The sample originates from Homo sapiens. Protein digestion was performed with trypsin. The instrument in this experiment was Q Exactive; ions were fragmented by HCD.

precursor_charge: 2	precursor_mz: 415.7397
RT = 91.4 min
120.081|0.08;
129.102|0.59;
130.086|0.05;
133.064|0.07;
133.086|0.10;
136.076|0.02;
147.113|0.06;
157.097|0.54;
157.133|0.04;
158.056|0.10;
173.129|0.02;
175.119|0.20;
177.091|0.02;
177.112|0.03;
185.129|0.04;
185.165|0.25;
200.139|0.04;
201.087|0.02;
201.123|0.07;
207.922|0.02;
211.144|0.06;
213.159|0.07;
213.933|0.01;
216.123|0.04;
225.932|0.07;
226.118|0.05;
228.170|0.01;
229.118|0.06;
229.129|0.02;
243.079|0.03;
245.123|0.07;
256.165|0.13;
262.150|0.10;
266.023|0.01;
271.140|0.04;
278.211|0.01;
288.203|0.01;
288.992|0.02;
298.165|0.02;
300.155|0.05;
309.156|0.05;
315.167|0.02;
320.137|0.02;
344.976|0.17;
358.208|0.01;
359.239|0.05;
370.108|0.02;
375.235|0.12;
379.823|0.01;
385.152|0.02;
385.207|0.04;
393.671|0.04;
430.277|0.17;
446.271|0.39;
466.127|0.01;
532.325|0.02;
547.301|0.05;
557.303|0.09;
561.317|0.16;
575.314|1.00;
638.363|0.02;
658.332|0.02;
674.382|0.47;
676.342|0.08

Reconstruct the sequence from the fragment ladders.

The precursor appears at m/z 415.7397 with charge 2+; its neutral mass is 829.465 Da.

Starting from water plus a proton (19.018), the y series reads from the C-terminus:
y1 175.119: +156.101 = R
y2 262.150: +87.031 = S
y3 375.235: +113.085 = L/I
y4 446.271: +71.036 = A
y5 575.314: +129.043 = E
y6 674.382: +99.068 = V
Remainder from the last y ion to MH+: 156.09 = a mass that would fit R, or G + V

The b ions, taken from the N-terminus, build up from a proton (1.007):
b? 157.097: +156.090 = a mass that would fit R, or G + V
b? 256.165: +99.068 = V
b? 385.207: +129.042 = E

Result: [156.090 Da]VEALSR, incomplete where a mass is shown. L = Leu or Ile.

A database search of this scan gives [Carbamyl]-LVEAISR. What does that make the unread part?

156.090 Da is [Carbamyl]-L, whose residues add up to 156.090.
Whole peptide: calculated 829.466 Da, measured 829.465.

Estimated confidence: 85%
Assigned peaks:
575.314,y5
129.102,a1
157.097,b1
674.382,y6
446.271,y4
175.119,y1
256.165,b2
375.235,y3
262.150,y2
557.303,y5-H2O
245.123,y2-NH3
201.123,internal IS
229.118,internal VE
300.155,internal VEA
185.129,internal AI
157.133,internal AI-CO
385.207,b3
201.087,internal EA
173.129,internal IS-CO
358.208,y3-NH3
228.170,a2